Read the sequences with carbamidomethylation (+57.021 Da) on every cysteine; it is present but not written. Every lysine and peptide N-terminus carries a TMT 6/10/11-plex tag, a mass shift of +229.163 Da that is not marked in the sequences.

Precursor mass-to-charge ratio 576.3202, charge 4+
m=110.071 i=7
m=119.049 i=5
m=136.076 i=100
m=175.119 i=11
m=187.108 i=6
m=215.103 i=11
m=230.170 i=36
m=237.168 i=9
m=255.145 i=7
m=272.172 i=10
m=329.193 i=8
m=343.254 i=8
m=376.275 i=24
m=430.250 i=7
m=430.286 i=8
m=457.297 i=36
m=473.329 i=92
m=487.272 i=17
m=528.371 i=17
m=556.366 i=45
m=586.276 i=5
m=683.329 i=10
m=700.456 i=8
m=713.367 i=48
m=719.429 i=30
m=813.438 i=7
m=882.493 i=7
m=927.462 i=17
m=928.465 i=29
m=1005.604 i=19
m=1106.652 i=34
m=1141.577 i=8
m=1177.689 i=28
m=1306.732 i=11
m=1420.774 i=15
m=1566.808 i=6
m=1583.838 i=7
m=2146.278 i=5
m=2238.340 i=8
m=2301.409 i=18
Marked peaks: 175.119 [y1 +R], 272.172 [y2 +P], 1005.604 [y7], 1106.652 [y8 +T], 1177.689 [y9 +A], 1306.732 [y10 +E], 1420.774 [y11 +N], 1583.838 [y12 +Y], 343.254 [b1 +I], 457.297 [b2 +N], 556.366 [b3 +V], 719.429 [b4 +Y], 882.493 [b5 +Y], 255.145 [y2-NH3], 1566.808 [y12-NH3], 528.371 [a3], 136.076 [Imm-Y], 230.170 [cleaved tag]
Matches:
1. INVYYNEATGGKYVPR, probability 0.99
Chemical formula: C100[13C]8H166N24[15N]2O29; Calculated monoisotopic mass: 2301.2523 Da; Mass error: -0.3 ppm; Intensity explained: 54%; Protein's organism: Homo sapiens; Order not shown by the fragments: G10-V14

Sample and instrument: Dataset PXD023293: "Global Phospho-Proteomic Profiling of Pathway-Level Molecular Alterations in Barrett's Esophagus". Origin (species): Homo sapiens. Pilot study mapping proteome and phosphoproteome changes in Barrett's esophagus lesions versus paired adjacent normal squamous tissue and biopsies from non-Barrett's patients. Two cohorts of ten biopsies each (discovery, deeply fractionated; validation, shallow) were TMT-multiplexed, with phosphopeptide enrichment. Experimental condition: material: esophageal biopsy; multiplexed: Barrett's esophagus, paired adjacent normal and non-Barrett's control biopsies. The proteins underwent trypsin digestion. Acquired on Q Exactive HF-X. Fragment peaks have been charge-reduced to 1+ wherever their charge could be determined.